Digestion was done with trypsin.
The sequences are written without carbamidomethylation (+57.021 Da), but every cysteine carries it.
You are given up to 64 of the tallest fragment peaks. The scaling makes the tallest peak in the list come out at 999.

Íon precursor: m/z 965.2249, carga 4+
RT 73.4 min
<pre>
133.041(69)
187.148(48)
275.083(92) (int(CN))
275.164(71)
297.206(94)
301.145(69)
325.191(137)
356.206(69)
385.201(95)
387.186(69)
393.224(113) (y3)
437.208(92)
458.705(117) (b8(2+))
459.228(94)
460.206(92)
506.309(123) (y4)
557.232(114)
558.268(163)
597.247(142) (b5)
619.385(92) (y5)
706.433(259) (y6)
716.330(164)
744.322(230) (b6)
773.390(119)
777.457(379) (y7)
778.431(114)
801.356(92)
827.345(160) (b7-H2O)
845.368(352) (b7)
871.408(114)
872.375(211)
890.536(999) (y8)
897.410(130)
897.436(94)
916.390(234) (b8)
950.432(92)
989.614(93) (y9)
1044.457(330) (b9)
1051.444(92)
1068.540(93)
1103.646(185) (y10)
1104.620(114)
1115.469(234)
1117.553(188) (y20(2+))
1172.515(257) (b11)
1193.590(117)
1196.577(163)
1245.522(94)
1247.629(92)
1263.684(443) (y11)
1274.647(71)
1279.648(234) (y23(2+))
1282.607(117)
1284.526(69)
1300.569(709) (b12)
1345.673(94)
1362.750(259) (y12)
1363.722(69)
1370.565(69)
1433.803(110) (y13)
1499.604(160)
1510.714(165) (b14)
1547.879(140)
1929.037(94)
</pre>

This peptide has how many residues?
35 residues in total.

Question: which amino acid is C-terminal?
That is arginine (R).

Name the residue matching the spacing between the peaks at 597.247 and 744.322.
A difference of 147.075 is observed; it matches phenylalanine (F), residue mass 147.068.

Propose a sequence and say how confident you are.
- HLCDAFTAQAGQPINPNTM(ox)LNNAVCNVIASLIFAR (confidence 0.99)

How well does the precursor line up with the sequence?
Referenced to the computed m/z of 965.2276, the error is -2.8 ppm.

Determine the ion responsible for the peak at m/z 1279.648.
m/z 1279.648 represents y23(2+), namely the last 23 residues (PINPNTMLNNAVCNVIASLIFAR), charge 2+.

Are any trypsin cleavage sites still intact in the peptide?
No missed sites.